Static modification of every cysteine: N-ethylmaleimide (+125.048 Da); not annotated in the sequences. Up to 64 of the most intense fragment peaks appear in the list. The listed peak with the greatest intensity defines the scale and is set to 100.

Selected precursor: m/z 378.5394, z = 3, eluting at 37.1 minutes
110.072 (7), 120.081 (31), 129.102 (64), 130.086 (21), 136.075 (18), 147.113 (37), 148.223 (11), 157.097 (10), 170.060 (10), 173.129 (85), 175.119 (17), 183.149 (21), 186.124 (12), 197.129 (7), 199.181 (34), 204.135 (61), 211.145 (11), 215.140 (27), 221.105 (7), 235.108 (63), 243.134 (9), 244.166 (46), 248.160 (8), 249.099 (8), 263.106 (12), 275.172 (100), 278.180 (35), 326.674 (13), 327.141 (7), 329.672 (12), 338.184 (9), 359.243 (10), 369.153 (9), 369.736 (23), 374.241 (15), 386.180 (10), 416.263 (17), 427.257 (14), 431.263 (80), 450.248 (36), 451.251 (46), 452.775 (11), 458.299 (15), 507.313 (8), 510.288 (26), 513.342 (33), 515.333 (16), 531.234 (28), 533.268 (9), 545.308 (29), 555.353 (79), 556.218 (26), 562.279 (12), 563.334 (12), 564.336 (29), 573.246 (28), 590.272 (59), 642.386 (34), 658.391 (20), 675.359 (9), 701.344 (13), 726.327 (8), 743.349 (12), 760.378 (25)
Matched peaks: 147.113 = y1 +K, 204.135 = y2 +G, 275.172 = y3 +A, 374.241 = y4 +V, 431.263 = y5 +G, 452.775 = y9(2+), 510.288 = y10(2+) +D, 386.180 = b3 +NDR, 590.272 = b5 +FG, 760.378 = b7 +LG, 129.102 = y1-H2O, 130.086 = y1-NH3, 186.124 = y2-H2O, 369.153 = b3-NH3, 573.246 = b5-NH3, 743.349 = b7-NH3, 562.279 = a5, 120.081 = imm. F
Ranking: {"NDRFGLGVAGK": "99%"}
Monoisotopic mass: 1132.5989 Da; Precursor mass error: -2.2 ppm; Intensity explained: 38%; Bonds covered: 9 of 10; Precursor neutral mass: 1132.596 Da

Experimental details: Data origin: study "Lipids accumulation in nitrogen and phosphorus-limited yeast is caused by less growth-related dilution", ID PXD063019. Species listed for the study: Yarrowia lipolytica and Rhodotorula toruloides. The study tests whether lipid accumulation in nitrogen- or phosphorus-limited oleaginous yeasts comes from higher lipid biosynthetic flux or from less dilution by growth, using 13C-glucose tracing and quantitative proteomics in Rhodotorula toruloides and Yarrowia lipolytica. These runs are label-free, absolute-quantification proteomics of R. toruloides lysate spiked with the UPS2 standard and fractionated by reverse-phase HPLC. Experimental condition: strain: IFO0880; material: cells; method: label-free data-dependent acquisition, Orbitrap Fusion Lumos. Digestion of the proteins employed trypsin. The data were collected using HCD fragmentation.